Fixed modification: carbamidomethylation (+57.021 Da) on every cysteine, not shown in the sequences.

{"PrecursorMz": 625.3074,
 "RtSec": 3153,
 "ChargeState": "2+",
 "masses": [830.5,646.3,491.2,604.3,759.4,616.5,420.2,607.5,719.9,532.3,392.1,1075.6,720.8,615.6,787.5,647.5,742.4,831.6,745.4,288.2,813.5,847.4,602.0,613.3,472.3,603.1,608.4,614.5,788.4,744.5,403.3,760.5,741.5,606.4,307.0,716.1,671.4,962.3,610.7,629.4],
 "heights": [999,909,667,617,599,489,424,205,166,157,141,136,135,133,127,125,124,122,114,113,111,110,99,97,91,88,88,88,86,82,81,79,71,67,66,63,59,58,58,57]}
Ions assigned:
* 288.2 = y2 +LR
* 403.3 = y3 +D
* 532.3 = y4 +E
* 646.3 = y5 +N
* 759.4 = y6 +L
* 830.5 = y7 +A
* 472.3 = y8++ +I
* 307.0 = b2 +(+27.99)-DY
* 420.2 = b3 +I
* 491.2 = b4 +A
* 604.3 = b5 +L
* 847.4 = b7 +NE
* 962.3 = b8 +D
* 1075.6 = b9 +L
* 629.4 = y5-NH3
* 741.5 = y6-H2O
* 742.4 = y6-NH3
* 813.5 = y7-NH3
* 392.1 = a3
* 616.5 = precursor-H2O++
* 647.5 = y5 isotope
* 760.5 = y6 isotope
* 831.6 = y7 isotope
What it could be:
#1 (+27.99)-DYIALNEDLR: 0.90
Mods: formylation on the N-terminus; Molecular formula: C54H84N14O20; Precursor mass error: +1.3 ppm; Bonds covered: 8 of 9

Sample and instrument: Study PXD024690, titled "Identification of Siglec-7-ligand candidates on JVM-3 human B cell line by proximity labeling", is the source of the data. Organism(s): Homo sapiens. Sample details: strain: JVM-3; material: cells; treatment: Siglec-7-Fc bait; extract: streptavidin pull-down of proximity-biotinylated proteins. Enzymatic digestion was performed using trypsin. For these measurements the instrument was LTQ Orbitrap Elite and fragmentation was done by CID. Fragment m/z values are accurate only to about 0.5.